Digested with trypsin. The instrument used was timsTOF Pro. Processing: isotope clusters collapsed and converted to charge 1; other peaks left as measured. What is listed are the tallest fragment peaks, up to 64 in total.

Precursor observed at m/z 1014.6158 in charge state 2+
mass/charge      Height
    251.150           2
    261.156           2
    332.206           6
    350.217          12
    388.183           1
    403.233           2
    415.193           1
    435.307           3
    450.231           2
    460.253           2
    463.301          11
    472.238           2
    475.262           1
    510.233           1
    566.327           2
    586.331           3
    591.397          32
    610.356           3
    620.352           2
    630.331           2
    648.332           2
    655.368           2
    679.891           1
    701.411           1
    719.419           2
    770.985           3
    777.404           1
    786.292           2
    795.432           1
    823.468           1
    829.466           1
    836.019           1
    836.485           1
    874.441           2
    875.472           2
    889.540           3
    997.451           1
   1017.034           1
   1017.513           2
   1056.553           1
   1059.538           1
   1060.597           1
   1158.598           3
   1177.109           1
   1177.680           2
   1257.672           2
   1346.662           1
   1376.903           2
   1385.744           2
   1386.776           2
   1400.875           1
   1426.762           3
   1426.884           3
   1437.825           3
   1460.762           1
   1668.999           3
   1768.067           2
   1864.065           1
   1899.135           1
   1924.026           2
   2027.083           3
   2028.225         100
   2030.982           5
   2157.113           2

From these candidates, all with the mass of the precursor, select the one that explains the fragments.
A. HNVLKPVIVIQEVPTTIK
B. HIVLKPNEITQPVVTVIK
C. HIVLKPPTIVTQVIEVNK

The peptide is HIVLKPPTIVTQVIEVNK (C). Matches among the b and y ions: 0 for A, 7 for B and 13 for C.

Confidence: 0.99
Marked peaks:
- 2028.225: p
- 591.397: b5
- 350.217: b3
- 463.301: b4
- 332.206: b3-H2O
- 1668.999: b15
- 1437.825: y13
- 889.540: y16++
- 435.307: a4
- 1426.884: b13
- 1768.067: b16
- 472.238: y4-NH3
- 719.419: y13++
- 261.156: y2
- 251.150: b2
- 829.466: y7
- 701.411: y6